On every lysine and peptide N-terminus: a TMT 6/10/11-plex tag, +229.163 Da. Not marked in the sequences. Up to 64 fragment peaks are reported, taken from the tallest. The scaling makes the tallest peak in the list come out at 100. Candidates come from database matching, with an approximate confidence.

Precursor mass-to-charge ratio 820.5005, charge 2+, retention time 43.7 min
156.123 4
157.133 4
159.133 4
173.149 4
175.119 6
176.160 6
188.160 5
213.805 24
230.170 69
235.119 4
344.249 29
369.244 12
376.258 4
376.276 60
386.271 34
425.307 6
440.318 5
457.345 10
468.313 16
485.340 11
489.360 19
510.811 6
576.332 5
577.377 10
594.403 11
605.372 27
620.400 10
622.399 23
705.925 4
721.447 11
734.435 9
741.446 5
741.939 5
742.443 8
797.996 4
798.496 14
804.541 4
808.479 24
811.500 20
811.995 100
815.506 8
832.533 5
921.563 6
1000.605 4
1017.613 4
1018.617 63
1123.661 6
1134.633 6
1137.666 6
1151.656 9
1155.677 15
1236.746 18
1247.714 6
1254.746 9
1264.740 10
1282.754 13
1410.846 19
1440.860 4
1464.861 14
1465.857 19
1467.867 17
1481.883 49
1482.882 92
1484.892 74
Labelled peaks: 376.276 (y1+), 489.360 (y2+), 620.400 (y3+), 721.447 (y4+), 808.479 (y5+), 921.563 (y6+), 1018.617 (y7+), 1155.677 (y8+), 1254.746 (y9+), 386.271 (b1+), 485.340 (b2+), 622.399 (b3+), 832.533 (b5+), 510.811 (b7++), 1151.656 (b8+), 576.332 (b8++), 1264.740 (b9+), 1000.605 (y7-H2O+), 1137.666 (y8-H2O+), 468.313 (b2-NH3+), 605.372 (b3-NH3+), 815.506 (b5-NH3+), 1134.633 (b8-NH3+), 1247.714 (b9-NH3+), 457.345 (a2+), 594.403 (a3+), 804.541 (a5+), 1123.661 (a8+), 1236.746 (a9+), 811.500 (parent-H2O++), 811.995 (parent-NH3++), 235.119 (internal HP), 230.170 (intact tag)
Sequences that fit: {"RVHPISTMIK": 0.99}
Elemental formula: C68[13C]8H132N18[15N]2O17S
Precursor error: -8.8 ppm
Share of listed intensity explained: 57%
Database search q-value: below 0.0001
Residues the ladder does not order: none

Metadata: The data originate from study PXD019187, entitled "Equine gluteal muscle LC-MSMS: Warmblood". In terms of species, the sample is from Equus caballus. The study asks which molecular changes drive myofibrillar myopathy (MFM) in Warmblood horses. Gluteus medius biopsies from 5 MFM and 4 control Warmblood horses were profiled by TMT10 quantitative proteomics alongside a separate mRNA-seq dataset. Sample conditions: strain: Warmblood; material: gluteus medius muscle; mixed groups: myofibrillar myopathy and control horses in one TMT10 set; extract: RIPA buffer protein extract, tryptic peptides. Digestion enzyme: trypsin. Recorded on Q Exactive HF.